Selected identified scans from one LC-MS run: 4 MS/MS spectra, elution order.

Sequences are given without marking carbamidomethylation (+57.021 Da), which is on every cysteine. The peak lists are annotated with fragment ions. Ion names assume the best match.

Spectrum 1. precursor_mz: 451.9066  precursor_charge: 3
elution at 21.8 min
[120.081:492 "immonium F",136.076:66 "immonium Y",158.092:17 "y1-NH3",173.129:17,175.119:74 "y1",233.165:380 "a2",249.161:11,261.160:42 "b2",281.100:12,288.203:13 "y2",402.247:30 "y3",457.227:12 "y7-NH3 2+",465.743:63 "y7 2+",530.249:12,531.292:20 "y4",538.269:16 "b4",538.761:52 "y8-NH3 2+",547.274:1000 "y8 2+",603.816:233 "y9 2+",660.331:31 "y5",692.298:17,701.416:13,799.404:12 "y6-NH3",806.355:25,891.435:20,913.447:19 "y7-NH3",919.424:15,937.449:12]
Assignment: FIYNREENLR, probability 0.99
PTMs: none
Molecular formula: C60H92N18O18
Monoisotopic mass: 1352.6837 Da

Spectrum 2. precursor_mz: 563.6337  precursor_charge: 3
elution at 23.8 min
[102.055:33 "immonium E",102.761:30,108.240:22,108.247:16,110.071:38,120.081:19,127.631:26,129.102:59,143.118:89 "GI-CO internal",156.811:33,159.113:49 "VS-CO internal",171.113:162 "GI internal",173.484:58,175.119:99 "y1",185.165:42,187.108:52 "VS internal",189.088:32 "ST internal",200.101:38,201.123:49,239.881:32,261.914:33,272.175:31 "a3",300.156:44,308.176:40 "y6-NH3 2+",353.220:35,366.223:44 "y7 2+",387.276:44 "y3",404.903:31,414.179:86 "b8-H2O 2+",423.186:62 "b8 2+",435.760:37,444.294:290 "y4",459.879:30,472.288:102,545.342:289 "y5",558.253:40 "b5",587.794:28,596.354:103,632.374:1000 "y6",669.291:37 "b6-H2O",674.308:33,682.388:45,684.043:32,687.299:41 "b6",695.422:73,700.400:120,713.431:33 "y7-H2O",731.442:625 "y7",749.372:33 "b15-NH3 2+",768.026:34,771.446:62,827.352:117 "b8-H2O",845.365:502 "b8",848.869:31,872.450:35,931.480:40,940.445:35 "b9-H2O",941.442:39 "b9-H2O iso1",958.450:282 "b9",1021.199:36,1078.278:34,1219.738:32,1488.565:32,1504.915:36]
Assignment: NGKEEETGIVSTGLVR, probability 0.99
PTMs: none
Molecular formula: C70H121N21O27
Monoisotopic mass: 1687.8741 Da

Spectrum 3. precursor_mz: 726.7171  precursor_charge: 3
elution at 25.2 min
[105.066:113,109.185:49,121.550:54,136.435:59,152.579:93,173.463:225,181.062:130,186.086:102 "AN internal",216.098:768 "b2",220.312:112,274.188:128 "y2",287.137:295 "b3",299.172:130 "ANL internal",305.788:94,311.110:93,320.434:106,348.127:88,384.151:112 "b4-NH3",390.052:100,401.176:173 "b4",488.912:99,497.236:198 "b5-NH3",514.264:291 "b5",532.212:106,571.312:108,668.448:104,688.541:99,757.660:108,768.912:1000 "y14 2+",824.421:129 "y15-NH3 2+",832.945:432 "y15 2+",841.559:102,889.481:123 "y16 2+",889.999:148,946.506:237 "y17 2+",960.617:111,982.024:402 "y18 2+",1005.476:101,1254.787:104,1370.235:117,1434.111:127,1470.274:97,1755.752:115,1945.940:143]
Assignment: SQANLQPELGRPQAGEVEVR, probability 0.90
PTMs: none
Molecular formula: C91H152N30O32
Monoisotopic mass: 2177.1189 Da

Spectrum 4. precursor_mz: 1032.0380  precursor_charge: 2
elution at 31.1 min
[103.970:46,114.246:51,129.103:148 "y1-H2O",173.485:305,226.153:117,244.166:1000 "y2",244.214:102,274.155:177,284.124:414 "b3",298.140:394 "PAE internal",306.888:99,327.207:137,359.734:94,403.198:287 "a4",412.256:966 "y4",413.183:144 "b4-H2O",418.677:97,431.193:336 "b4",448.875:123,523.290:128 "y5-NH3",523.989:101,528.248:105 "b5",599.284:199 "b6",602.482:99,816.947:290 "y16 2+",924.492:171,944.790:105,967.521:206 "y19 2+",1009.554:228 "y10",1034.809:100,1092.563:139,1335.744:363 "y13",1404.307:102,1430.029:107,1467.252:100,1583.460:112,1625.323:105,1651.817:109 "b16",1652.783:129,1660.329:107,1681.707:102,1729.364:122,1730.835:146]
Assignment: [+42.0106]-SGPFPAEPTKGPLAMQPAPK, probability 0.90
PTMs: acetylation on the N-terminus
Molecular formula: C94H147N23O27S
Monoisotopic mass: 2062.0557 Da

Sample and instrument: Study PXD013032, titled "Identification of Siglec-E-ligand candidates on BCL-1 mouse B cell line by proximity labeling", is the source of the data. Biological source: Mus musculus. Conditions of this sample: strain: BCL-1; material: B cell line cells; treatment: Siglec-E-Fc bait; extract: streptavidin-enriched biotinylated proteins; fraction: gel area 5. The digest was prepared with trypsin. MS/MS on Orbitrap Fusion, fragmentation by HCD.